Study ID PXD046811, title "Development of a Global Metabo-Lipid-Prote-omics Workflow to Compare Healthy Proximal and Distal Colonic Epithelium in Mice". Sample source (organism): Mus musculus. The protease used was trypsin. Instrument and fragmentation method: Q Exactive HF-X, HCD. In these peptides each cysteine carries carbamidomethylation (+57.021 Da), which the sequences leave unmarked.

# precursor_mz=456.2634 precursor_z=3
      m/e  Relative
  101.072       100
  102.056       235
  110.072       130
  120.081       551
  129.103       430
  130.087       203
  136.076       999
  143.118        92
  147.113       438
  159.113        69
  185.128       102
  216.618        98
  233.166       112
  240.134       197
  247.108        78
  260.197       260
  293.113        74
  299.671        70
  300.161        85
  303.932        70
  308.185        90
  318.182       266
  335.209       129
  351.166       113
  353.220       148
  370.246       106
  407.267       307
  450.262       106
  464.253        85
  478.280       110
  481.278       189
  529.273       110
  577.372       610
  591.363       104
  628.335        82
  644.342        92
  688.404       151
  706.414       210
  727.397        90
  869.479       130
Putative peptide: QKLQYEGIFIK 99%
Modified residues: none
Elemental formula: C65H103N15O17
Calculated monoisotopic mass: 1365.7656 Da
Precursor error: +2.0 ppm
Backbone bonds with an ion: 7 of 10
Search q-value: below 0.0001
Source protein: Splicing factor 3A subunit 1 (Sf3a1, Q8K4Z5)
Organism: Mus musculus
Observed mass: 1365.768 Da
Order taken from the database: Q1-L3, G7-I8
Peaks accounted for: 101.072 = a1 | 102.056 = imm. E | 120.081 = imm. F | 129.103 = y1-H2O | 130.087 = y1-NH3 | 136.076 = imm. Y | 147.113 = y1 | 240.134 = b2-NH3 | 260.197 = y2 | 293.113 = YE internal | 318.182 = GIF internal | 353.220 = b3-NH3 | 370.246 = b3 | 407.267 = y3 | 450.262 = precursor-H2O^3 | 481.278 = b4-NH3 | 577.372 = y5 | 644.342 = b5-NH3 | 688.404 = y6-H2O | 706.414 = y6 | 869.479 = y7